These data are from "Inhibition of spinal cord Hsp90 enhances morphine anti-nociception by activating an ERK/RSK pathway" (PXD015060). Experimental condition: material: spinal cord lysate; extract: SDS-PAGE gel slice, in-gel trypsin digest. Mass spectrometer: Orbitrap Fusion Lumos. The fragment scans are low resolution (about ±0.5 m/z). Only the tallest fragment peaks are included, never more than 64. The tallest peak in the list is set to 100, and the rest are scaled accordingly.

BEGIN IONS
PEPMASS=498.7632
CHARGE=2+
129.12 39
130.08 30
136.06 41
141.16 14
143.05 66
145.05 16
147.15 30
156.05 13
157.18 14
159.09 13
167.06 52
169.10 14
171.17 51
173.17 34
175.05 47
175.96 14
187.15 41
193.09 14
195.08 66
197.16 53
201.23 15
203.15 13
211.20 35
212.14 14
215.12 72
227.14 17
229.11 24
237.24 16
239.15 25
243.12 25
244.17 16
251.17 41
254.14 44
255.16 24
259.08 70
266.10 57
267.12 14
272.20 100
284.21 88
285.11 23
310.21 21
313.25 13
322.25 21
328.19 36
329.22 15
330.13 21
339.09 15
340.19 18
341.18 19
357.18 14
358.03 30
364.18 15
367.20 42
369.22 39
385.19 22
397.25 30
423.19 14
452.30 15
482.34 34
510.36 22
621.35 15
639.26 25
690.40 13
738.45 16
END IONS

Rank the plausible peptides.
(-17.03)-QM(+15.99)VEILHK
Match confidence: very high

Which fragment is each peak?
m/z 129.12: y1-H2O
m/z 147.15: y1
m/z 259.08: b2
m/z 266.10: y2-H2O
m/z 284.21: y2
m/z 330.13: a3
m/z 340.19: b3-H2O
m/z 341.18: b3-NH3
m/z 358.03: b3
m/z 397.25: y3
m/z 510.36: y4
m/z 639.26: y5
m/z 738.45: y6

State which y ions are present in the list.
y1, y2, y3, y4, y5 and y6.

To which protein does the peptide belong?
Glutaredoxin-3 (Glrx3, Q9CQM9), residues 166 to 173.